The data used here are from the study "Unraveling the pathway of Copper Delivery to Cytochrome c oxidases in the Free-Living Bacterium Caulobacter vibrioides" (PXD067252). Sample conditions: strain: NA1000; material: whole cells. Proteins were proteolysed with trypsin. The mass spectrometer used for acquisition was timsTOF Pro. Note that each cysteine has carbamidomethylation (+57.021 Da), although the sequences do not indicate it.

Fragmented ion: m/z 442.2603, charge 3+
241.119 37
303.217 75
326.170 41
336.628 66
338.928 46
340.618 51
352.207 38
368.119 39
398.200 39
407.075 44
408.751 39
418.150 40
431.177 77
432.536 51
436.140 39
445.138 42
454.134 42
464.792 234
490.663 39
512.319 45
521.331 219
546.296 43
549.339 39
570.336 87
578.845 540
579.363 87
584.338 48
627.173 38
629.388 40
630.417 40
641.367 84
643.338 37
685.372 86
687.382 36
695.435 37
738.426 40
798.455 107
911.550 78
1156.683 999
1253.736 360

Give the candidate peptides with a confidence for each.
APDIIIRNEKR [99%]

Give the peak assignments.
y9 at 1156.683 | y9^2 at 578.845 | y10 at 1253.736 | y7^2 at 464.792 | y8^2 at 521.331 | y6-17 at 798.455 | y9-17^2 at 570.336 | y5-17 at 685.372 | y7-17 at 911.550 | y2 at 303.217 | y4 at 546.296 | internal PDI at 326.170

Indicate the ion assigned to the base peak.
The identity of the m/z 1156.683 peak is y9: the last 9 residues (DIIIRNEKR), charge 1+.